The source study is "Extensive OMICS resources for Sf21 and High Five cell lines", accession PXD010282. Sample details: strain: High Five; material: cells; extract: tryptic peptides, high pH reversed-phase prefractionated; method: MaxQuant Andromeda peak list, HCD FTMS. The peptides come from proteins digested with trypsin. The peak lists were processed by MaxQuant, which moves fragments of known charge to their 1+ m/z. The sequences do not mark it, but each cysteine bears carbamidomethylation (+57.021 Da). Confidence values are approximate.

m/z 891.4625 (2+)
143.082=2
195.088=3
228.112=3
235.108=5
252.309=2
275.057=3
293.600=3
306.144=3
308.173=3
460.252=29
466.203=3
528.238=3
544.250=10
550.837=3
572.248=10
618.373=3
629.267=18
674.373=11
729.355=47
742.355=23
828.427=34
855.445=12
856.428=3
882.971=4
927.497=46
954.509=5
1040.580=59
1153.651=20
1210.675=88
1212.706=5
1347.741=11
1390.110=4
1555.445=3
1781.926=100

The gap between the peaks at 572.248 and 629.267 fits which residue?
Observed 57.019, residue mass 57.021, matched to glycine (G).

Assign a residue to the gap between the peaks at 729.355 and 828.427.
Difference 99.072, in line with valine (V) (residue mass 99.068).

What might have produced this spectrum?
YAAEHGIIVVGPDTSPR (0.99)

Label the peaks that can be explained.
| m/z | ion |
|---|---|
| 1781.93 | precursor |
| 1210.68 | y12 |
| 1040.58 | y10 |
| 729.36 | y7 |
| 927.50 | y9 |
| 828.43 | y8 |
| 460.25 | y4 |
| 742.36 | b7 |
| 1153.65 | y11 |
| 629.27 | b6 |
| 855.45 | b8 |
| 674.37 | y13++ |
| 1347.74 | y13 |
| 544.25 | a5 |
| 572.25 | b5 |
| 235.11 | b2 |
| 954.51 | b9 |
| 308.17 | int(HGI) |
| 195.09 | int(HG) |
| 306.14 | b3 |
| 143.08 | int(AA) |

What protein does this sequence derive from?
S-formylglutathione hydrolase (LOC113492641, A0A7E5VCK3, Trichoplusia ni), residues 104 to 120.

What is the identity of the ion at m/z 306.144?
The ion observed at m/z 306.144 is b3. It represents the first 3 residues (YAA), charge 1+.